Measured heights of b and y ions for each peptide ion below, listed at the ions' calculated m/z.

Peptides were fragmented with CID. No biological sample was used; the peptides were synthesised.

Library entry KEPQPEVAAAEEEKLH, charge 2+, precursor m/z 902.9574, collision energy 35
	269.16,20 y(2)
	397.26,50 y(3)
	483.26,90 b(4)
	526.30,40 y(4)
	548.79,10 y(10)^2+
	640.31,10 b(12)^2+
	655.34,60 y(5)
	661.83,220 y(12)^2+
	704.83,30 b(13)^2+
	709.35,30 b(6)
	725.86,10 y(13)^2+
	768.88,80 b(14)^2+
	774.39,1000 y(14)^2+
	784.38,50 y(6)
	808.42,60 b(7)
	825.42,560 b(15)^2+
	838.91,120 y(15)^2+
	855.42,70 y(7)
	879.46,80 b(8)
	926.46,100 y(8)
	950.49,30 b(9)
	997.49,130 y(9)
	1021.53,40 b(10)
	1096.56,50 y(10)
	1150.57,90 b(11)
	1279.62,90 b(12)
	1322.66,520 y(12)
	1408.66,110 b(13)
	1536.75,110 b(14)
	1547.77,70 y(14)
	1649.84,60 b(15)

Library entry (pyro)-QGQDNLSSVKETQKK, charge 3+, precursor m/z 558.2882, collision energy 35
	169.06,40 b(2)
	252.66,40 y(4)^2+
	275.21,10 y(2)
	297.12,330 b(3)
	317.18,20 y(5)^2+
	381.23,110 y(6)^2+
	403.27,10 y(3)
	412.15,180 b(4)
	430.76,60 y(7)^2+
	474.28,330 y(8)^2+
	504.31,50 y(4)
	517.80,680 y(9)^2+
	520.75,10 b(10)^2+
	526.19,170 b(5)
	574.34,470 y(10)^2+
	631.36,990 y(11)^2+
	633.36,60 y(5)
	635.80,10 b(12)^2+
	639.27,240 b(6)
	688.87,1000 y(12)^2+
	726.31,60 b(7)
	752.90,30 y(13)^2+
	761.45,30 y(6)
	763.88,60 b(14)^2+

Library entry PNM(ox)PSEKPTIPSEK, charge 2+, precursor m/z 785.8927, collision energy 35
	276.16,20 y(2)
	359.14,190 b(3)
	363.19,30 y(3)
	456.19,20 b(4)
	460.24,1000 y(4)
	543.22,30 b(5)
	558.30,20 y(10)^2+
	573.32,60 y(5)
	606.83,30 y(11)^2+
	648.32,150 b(12)^2+
	672.27,210 b(6)
	674.37,30 y(6)
	680.34,250 y(12)^2+
	712.84,100 b(13)^2+
	737.37,170 y(13)^2+
	771.42,440 y(7)
	800.36,70 b(7)
	897.41,20 b(8)
	899.52,250 y(8)
	998.46,50 b(9)
	1028.56,40 y(9)
	1111.55,750 b(10)
	1115.59,40 y(10)
	1208.60,20 b(11)
	1212.65,620 y(11)
	1295.63,40 b(12)
	1359.68,20 y(12)
	1424.67,30 b(13)

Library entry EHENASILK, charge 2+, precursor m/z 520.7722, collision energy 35
	147.11,47 y(1)
	230.66,93 y(4)^2+
	260.20,233 y(2)
	267.11,326 b(2)
	323.20,47 y(6)^2+
	334.64,47 b(6)^2+
	373.28,209 y(3)
	387.72,93 y(7)^2+
	391.18,256 b(7)^2+
	396.15,256 b(3)
	447.72,302 b(8)^2+
	456.25,604 y(8)^2+
	460.31,768 y(4)
	510.19,256 b(4)
	531.35,163 y(5)
	581.23,70 b(5)
	645.39,488 y(6)
	668.26,93 b(6)
	774.44,1000 y(7)
	781.35,442 b(7)
	894.43,628 b(8)
	911.49,558 y(8)

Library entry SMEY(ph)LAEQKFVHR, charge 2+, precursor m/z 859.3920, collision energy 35
	312.18,210 y(2)
	348.12,70 b(3)
	411.25,370 y(3)
	472.26,20 y(7)^2+
	507.78,30 y(8)^2+
	558.31,880 y(4)
	564.32,80 y(9)^2+
	591.15,370 b(4)
	686.41,1000 y(5)
	704.24,170 b(5)
	750.36,210 y(11)^2+
	772.34,60 b(12)^2+
	775.27,180 b(6)
	814.47,870 y(6)
	815.88,350 y(12)^2+
	904.32,240 b(7)
	943.51,640 y(7)
	1014.55,800 y(8)
	1032.37,170 b(8)
	1127.63,380 y(9)
	1160.47,60 b(9)
	1307.54,110 b(10)
	1370.66,50 y(10)
	1406.61,300 b(11)
	1499.70,30 y(11)
	1543.67,370 b(12)

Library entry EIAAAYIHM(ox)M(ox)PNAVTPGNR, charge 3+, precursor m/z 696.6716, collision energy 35
	243.13,74 b(2)
	272.65,42 y(5)^2+
	289.16,21 y(2)
	314.17,42 b(3)
	346.18,11 y(3)
	357.70,74 y(7)^2+
	385.21,21 b(4)
	414.72,21 y(8)^2+
	443.24,200 y(4)
	456.25,42 b(5)
	463.25,137 y(9)^2+
	536.76,63 y(10)^2+
	544.28,337 y(5)
	582.26,116 b(10)^2+
	610.28,126 y(11)^2+
	619.31,84 b(6)
	630.79,158 b(11)^2+
	643.35,316 y(6)
	678.81,1000 y(12)^2+
	687.81,842 b(12)^2+
	714.39,421 y(7)
	723.33,242 b(13)^2+
	732.39,63 b(7)
	735.35,211 y(13)^2+
	772.87,168 b(14)^2+
	816.88,221 y(14)^2+
	823.39,84 b(15)^2+
	828.43,32 y(8)
	852.40,484 y(15)^2+
	869.45,11 b(8)
	871.92,42 b(16)^2+
	887.92,126 y(16)^2+
	900.43,42 b(17)^2+
	923.44,495 y(17)^2+
	925.48,116 y(9)
	957.45,42 b(18)^2+
	979.98,21 y(18)^2+
	1163.52,32 b(10)
	1219.56,42 y(11)

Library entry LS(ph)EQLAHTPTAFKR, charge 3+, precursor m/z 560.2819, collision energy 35
	175.12,111 y(1)
	360.21,666 y(6)^2+
	410.74,333 y(7)^2+
	450.28,111 y(3)
	479.27,333 y(8)^2+
	480.71,222 b(8)^2+
	514.79,444 y(9)^2+
	538.19,333 b(4)
	571.33,222 y(10)^2+
	622.37,111 y(5)
	635.36,333 y(11)^2+
	699.88,444 y(12)^2+
	719.42,1000 y(6)
	752.86,111 b(13)^2+
	783.38,222 y(13)^2+